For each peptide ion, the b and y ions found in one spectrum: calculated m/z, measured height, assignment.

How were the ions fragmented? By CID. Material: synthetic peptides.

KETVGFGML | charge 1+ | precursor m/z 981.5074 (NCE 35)
359.193	20	b3
458.261	120	b4
467.232	20	y4
515.282	60	b5
524.254	50	y5
623.322	110	y6
662.351	380	b6
719.372	160	b7
724.370	130	y7
850.413	999	b8
853.412	70	y8

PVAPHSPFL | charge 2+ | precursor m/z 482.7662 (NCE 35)
197.128	440	b2
268.166	230	b3
279.170	120	y2
295.158	40	b6^2+
343.685	60	b7^2+
349.187	10	y6^2+
365.218	30	b4
376.223	529	y3
384.706	60	y7^2+
417.219	939	b8^2+
434.240	50	y8^2+
463.255	300	y4
502.277	250	b5
589.309	310	b6
600.314	150	y5
686.362	40	b7
697.367	420	y6
768.404	999	y7
833.430	330	b8
867.472	130	y8

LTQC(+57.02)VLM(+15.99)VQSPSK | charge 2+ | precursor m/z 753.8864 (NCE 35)
234.145	30	y2
331.198	340	y3
343.198	20	b3
418.230	999	y4
502.776	20	y9^2+
503.228	100	b4
546.288	440	y5
602.297	240	b5
645.357	440	y6
646.820	699	y11^2+
697.344	280	y12^2+
715.381	180	b6
792.392	529	y7
862.416	170	b7
905.476	849	y8
961.485	400	b8
1004.544	260	y9
1089.543	809	b9
1164.575	500	y10
1176.575	370	b10
1273.628	20	b11
1292.634	40	y11
1360.660	70	b12